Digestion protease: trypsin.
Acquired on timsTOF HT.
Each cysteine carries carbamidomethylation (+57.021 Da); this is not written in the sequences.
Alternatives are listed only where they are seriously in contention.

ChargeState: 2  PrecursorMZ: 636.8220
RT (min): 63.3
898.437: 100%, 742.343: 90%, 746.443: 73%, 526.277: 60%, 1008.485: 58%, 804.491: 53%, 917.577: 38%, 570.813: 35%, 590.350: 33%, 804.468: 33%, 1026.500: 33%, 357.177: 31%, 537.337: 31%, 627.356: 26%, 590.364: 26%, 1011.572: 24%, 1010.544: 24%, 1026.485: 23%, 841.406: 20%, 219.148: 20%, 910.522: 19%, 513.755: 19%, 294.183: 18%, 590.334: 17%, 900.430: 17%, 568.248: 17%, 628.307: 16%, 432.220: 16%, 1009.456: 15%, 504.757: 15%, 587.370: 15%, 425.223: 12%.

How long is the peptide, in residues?
The peptide has 11 residues.

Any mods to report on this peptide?
No, none.

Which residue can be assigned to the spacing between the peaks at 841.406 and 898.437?
The residue matching the gap of 57.031 is glycine (G), residue mass 57.021.

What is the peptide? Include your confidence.
VFQGVSETMFK, almost certain

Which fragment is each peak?
219.148 a2; 294.183 y2; 425.223 y3; 432.220 b4; 513.755 y9^2+; 526.277 y4; 628.307 prec-17^2+; 742.343 y6; 841.406 y7; 898.437 y8; 1008.485 y9-18; 1009.456 y9-17; 1026.485 y9